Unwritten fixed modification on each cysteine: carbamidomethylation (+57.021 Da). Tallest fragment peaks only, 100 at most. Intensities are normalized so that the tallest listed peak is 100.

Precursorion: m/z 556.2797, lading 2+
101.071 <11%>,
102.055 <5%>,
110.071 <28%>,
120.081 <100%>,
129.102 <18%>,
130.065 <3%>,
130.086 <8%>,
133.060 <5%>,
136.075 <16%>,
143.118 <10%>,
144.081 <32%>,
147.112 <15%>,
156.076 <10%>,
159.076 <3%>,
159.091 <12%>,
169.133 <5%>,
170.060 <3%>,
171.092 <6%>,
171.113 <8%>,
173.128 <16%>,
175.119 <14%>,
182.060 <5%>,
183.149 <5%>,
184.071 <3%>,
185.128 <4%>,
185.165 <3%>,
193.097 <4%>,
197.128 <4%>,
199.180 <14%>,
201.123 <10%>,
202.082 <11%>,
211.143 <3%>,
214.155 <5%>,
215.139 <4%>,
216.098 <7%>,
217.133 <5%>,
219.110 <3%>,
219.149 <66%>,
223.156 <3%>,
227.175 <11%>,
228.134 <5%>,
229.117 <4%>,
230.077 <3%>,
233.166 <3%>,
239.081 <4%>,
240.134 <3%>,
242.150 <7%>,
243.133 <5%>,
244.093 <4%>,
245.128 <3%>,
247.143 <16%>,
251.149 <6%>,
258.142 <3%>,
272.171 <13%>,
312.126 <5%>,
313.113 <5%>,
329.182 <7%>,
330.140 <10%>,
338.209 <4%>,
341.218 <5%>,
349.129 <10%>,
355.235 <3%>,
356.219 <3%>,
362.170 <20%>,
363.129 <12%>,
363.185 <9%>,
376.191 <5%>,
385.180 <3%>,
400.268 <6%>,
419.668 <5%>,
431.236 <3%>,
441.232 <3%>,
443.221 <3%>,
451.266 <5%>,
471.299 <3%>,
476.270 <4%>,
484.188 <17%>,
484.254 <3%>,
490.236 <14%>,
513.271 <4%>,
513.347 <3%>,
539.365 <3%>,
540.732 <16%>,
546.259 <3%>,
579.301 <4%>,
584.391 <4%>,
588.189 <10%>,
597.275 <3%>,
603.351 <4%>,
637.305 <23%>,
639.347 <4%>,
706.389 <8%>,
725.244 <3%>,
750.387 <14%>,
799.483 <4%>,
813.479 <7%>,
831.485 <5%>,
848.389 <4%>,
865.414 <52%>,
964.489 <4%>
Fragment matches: Imm-F = 120.081, y1 = 175.119, a2 = 219.149, b2 = 247.143, b3 = 362.170, y3 = 376.191, y4 = 490.236, y5 = 637.305, y6 = 750.387, y7-NH3 = 848.389, y7 = 865.414, y8 = 964.489
Interpretation: FVDLFNSNR [very high, 99%]
Elemental formula: C50H74N14O15
Monoisotopic mass: 1110.5458 Da
Error: -0.9 ppm
Intensity explained: 36%
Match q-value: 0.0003
Residues whose order the peaks leave open: S7-N8
Probably co-isolated: TVLHPTGPLFDQDSQALKPR, 4+, precursor 555.80. Ions: b2 = 201.123, y2 = 272.171, y3 = 400.268, b4 = 451.266, y4 = 513.347, b7 = 706.389

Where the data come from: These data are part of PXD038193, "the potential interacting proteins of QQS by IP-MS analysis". The sample was prepared from Arabidopsis thaliana. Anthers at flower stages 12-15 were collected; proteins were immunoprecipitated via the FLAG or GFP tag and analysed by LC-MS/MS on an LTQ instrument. Recorded for this sample: material: anthers; time: flower stage 12-15; genotype: QQS overexpression (35S:QQS-GFP); extract: anti-GFP immunoprecipitation. Cleaved with trypsin. Precursors were fragmented using HCD; instrument: LTQ.